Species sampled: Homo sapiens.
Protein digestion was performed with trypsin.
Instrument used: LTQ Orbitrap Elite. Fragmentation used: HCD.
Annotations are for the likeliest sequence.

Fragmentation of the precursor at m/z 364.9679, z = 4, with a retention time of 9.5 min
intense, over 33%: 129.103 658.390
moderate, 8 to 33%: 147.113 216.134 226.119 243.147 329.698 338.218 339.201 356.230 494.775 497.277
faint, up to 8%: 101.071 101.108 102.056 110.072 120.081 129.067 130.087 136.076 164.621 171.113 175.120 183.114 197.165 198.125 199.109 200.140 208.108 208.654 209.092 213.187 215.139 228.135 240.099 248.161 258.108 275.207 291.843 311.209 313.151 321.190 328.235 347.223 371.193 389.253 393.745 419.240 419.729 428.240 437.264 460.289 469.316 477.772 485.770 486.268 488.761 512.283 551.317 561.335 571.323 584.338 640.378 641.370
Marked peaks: 101.108 a1, 129.103 y1-H2O, 130.087 y1-NH3, 147.113 y1, 171.113 int PT-CO, 198.125 int SK-H2O, 199.109 int PT, 200.140 int NI-CO, 216.134 int SK, 226.119 b2-NH3, 228.135 int NI, 243.147 b2, 275.207 y2, 291.843 y8(3+), 328.235 a3, 329.698 y6(2+), 338.218 b3-H2O, 339.201 b3-NH3, 356.230 b3, 389.253 y3, 393.745 y7(2+), 437.264 y8(2+), 460.289 y4, 469.316 b4, 485.770 y9-H2O(2+), 486.268 y9-NH3(2+), 494.775 y9(2+), 512.283 int PTANK, 551.317 y10(2+), 561.335 y5, 584.338 b5, 640.378 y6-H2O, 641.370 y6-NH3, 658.390 y6
Plausible peptides:
1. KNILDSKPTANKK | 0.99
PTMs: none
Formula: C63H113N19O20
Matched intensity: 76%
Cleavages seen: 11 of 12
Protein's organism: Homo sapiens
Neutral mass: 1455.842 Da
Order taken from the database: K1-N2